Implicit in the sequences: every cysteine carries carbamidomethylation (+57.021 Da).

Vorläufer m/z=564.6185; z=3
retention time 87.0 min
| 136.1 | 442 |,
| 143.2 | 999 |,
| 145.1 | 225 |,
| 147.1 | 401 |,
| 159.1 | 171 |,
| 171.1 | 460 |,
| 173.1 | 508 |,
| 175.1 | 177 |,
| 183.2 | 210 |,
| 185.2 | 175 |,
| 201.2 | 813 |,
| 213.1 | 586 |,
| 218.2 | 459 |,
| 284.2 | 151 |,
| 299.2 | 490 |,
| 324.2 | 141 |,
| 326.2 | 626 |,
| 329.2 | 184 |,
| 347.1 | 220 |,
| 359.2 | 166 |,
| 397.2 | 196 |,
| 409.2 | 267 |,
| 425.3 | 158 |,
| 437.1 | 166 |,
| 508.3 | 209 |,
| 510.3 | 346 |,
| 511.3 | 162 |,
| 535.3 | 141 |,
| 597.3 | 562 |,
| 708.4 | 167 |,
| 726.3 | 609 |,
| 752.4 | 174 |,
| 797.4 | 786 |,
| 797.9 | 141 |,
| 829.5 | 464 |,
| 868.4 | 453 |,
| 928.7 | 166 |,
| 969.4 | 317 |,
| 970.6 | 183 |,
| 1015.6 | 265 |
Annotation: 136.1 (immonium Y) | 143.2 (a2+) | 147.1 (y1+) | 171.1 (b2+) | 218.2 (y2+) | 299.2 (b3+) | 329.2 (y3-H2O+) | 347.1 (y3+) | 510.3 (y4+) | 535.3 (y10++) | 597.3 (y5+) | 708.4 (y6-H2O+) | 726.3 (y6+) | 752.4 (y14-H2O++) | 797.4 (y7+) | 868.4 (y8+) | 969.4 (y9+) | 970.6 (y9+ isotope)
Interpretation: AVQPDIVTAAESYEAK
Confidence in the match: almost certain
PTMs: none; Calculated mass: 1690.8414 Da; Precursor error: -4.6 ppm; Explained intensity: 55%; Cleavages seen: 12 of 15; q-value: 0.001; Order not fixed by the main ion series: A1-V2, P4-I6

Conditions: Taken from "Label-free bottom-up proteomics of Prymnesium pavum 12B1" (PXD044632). The sample was obtained from Prymnesium parvum. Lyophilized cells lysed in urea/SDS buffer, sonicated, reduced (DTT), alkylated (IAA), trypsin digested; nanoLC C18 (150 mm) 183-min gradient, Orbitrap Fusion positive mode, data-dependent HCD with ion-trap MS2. Protease: trypsin. Precursors were fragmented using HCD; instrument: Orbitrap Fusion. Fragment masses are of low resolution, good to about 0.5 m/z.